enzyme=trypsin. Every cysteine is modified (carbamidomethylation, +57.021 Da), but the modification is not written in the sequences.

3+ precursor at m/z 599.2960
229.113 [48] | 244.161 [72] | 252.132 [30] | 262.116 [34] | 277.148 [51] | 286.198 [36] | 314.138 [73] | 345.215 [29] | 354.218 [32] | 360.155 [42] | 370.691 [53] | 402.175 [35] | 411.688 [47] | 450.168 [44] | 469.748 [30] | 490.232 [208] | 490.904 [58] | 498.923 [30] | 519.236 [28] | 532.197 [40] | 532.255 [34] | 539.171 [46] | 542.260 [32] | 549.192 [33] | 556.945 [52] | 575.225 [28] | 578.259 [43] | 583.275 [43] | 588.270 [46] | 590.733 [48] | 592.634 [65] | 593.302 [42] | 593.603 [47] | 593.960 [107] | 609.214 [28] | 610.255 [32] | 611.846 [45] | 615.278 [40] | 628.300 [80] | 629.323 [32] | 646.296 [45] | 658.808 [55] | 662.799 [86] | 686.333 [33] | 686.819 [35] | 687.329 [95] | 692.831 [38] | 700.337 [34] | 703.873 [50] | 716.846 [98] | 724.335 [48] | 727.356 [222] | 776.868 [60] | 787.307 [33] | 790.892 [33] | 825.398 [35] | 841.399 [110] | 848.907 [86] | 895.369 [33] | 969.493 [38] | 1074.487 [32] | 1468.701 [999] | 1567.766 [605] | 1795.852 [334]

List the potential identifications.
VEVPESWKNPEADAPK
Chance of being right: 99%
Alternatives: none

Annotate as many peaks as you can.
229.11 (b2), 244.16 (y2), 593.30 (precursor-18^3), 628.30 (internal PESWK), 686.33 (y12^2), 727.36 (y7), 776.87 (b14^2), 825.40 (b15^2), 841.40 (y8), 848.91 (y15^2), 969.49 (y9), 1468.70 (y13), 1567.77 (y14)